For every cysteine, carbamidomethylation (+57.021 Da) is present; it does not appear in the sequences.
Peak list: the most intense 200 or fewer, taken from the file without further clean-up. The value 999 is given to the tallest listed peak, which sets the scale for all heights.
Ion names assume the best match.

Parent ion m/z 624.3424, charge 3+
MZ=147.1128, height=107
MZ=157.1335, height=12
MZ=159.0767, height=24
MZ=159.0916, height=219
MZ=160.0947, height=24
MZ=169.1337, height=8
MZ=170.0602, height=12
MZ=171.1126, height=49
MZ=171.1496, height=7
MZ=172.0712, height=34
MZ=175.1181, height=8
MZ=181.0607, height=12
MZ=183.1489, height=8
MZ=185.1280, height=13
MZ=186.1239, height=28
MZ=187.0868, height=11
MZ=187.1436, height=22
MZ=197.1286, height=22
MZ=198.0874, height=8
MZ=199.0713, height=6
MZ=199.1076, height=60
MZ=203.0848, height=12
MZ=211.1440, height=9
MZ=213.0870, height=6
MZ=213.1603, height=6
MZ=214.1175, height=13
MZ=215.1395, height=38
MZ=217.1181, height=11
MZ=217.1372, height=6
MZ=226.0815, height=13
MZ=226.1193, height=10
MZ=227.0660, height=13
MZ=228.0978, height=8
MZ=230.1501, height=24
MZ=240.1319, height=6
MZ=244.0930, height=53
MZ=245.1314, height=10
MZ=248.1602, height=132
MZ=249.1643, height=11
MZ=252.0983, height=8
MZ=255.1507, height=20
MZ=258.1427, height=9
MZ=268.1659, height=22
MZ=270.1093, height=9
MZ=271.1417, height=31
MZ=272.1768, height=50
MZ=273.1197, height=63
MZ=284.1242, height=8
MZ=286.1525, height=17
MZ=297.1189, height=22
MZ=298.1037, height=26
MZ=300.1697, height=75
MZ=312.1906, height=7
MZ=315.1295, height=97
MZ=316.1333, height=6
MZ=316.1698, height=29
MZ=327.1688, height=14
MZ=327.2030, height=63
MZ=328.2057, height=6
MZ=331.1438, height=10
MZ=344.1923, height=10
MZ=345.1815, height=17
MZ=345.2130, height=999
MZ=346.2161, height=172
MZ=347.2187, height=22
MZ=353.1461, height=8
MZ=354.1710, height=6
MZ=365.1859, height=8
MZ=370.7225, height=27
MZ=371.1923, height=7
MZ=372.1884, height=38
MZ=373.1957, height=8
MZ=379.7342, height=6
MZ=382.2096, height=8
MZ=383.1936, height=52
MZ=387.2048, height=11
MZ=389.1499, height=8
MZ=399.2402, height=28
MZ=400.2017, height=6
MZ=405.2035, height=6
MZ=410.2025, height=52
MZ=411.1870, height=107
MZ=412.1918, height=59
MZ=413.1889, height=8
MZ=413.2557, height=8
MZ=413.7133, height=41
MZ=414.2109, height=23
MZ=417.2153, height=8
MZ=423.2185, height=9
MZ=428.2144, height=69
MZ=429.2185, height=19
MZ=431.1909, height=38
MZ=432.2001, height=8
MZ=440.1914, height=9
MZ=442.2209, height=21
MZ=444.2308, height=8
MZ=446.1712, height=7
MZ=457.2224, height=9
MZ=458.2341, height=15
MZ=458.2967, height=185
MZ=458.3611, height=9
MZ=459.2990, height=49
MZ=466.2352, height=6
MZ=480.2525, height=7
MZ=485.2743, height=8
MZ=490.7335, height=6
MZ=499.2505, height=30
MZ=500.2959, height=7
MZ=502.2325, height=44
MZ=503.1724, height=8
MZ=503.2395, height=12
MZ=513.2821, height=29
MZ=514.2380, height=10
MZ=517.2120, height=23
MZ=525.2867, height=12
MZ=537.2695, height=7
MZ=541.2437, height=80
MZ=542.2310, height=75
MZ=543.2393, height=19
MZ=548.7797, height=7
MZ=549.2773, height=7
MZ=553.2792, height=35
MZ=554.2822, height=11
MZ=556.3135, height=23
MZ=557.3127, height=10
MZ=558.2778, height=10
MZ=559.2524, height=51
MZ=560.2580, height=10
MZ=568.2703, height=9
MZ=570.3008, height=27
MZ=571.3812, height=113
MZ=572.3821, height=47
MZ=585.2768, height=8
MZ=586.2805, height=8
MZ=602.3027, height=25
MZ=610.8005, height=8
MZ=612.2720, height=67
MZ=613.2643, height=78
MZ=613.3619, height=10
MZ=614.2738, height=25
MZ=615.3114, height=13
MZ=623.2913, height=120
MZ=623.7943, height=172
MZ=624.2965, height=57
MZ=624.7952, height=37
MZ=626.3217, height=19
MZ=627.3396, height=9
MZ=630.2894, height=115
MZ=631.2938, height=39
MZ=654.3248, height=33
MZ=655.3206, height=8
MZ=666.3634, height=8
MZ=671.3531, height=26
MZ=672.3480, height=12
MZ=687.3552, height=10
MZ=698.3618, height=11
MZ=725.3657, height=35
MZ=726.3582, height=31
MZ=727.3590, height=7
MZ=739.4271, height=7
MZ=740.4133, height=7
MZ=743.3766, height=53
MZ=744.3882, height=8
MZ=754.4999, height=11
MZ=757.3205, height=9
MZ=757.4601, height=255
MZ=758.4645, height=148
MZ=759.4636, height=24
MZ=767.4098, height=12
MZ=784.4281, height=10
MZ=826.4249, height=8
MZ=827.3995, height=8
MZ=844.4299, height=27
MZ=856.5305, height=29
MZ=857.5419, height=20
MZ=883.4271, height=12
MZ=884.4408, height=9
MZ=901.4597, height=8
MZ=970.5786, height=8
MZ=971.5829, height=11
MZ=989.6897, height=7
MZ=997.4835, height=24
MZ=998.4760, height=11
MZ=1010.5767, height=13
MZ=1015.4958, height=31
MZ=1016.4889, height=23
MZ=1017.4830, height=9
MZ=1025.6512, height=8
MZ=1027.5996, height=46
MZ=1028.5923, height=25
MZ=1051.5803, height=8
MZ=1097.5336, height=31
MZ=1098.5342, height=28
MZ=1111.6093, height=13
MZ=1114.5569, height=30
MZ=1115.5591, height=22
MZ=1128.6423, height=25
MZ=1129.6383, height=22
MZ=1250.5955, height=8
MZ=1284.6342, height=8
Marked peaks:
ion	m/z
y3	345.2130
y6	757.4601
imm(W)	159.0916
y4	458.2967
y3 M+1	346.2161
y6 M+1	758.4645
y2	248.1602
b6	630.2894
y5	571.3812
b4-NH3	411.1870
y1	147.1128
b3	315.1295
b5-H2O	541.2437
b6-NH3	613.2643
int WL	300.1697
b5-NH3	542.2310
b4	428.2144
y3-H2O	327.2030
int TGN	273.1197
int PT	199.1076
b4-NH3 M+1	412.1918
b2	244.0930
b7	743.3766
b4-H2O	410.2025
b5	559.2524
int WL-CO	272.1768
int PT-CO	171.1126
y4 M+1	459.2990
y5 M+1	572.3821
y9	1027.5996
b6 M+1	631.2938
int LT	215.1395
int TGNV	372.1884
b7-H2O	725.3657
int GN	172.0712
b11-NH3	1097.5336
int GNV	271.1417
b10	1015.4958
b11	1114.5569
int ALM	316.1698
int NVWL	513.2821
y7	856.5305
b11-NH3 M+1	1098.5342
int VWL	399.2402
int NV-CO	186.1239
y6-NH3++	370.7225
b8	844.4299
b3-NH3	298.1037
y10	1128.6423
int TG	159.0767
y6 M+2	759.4636
b10-H2O	997.4835
imm(W) M+1	160.0947
y2-H2O	230.1501
y10-NH3++	556.3135
int LT-H2O	197.1286
y10 M+1	1129.6383
y3 M+2	347.2187
int LT-CO	187.1436
b3-H2O	297.1189
b11 M+1	1115.5591
b4 M+1	429.2185
b5-NH3 M+1	543.2393
int VW	286.1525
b2-H2O	226.0815
y9-NH3	1010.5767
y10-NH3	1111.6093
b2-NH3	227.0660
int AL	185.1280
int NV	214.1175
b9-H2O	883.4271
int MA	203.0848
int AL-CO	157.1335
int ALMA	387.2048
y2 M+1	249.1643
b5 M+1	560.2580
int LM	245.1314
int GNVW	457.2224
int IP	211.1440
int MALT	417.2153
int TGNV M+1	373.1957
b8-NH3	827.3995
int IP-CO	183.1489
int WLI	413.2557
y8	970.5786
int IPT	312.1906
int LM-CO	217.1372
y3-H2O M+1	328.2057
b3 M+1	316.1333
Top hit: QDALMALTGNVWLIPTK - secure, 99%
Modifications: none; Elemental formula: C85H139N21O24S; Calculated monoisotopic mass: 1870.0023 Da; Explained intensity: 73%; Bonds covered: 15 of 16; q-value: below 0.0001; Measured neutral mass: 1870.005 Da; Order not shown by the fragments: Q1-D2

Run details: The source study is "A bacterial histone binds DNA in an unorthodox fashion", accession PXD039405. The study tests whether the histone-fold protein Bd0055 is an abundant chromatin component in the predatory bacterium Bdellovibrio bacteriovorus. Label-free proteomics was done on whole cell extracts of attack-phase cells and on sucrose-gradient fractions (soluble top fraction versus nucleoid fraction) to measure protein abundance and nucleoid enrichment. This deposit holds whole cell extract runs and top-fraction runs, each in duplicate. The digestion used trypsin. Tandem mass spectra were obtained by HCD.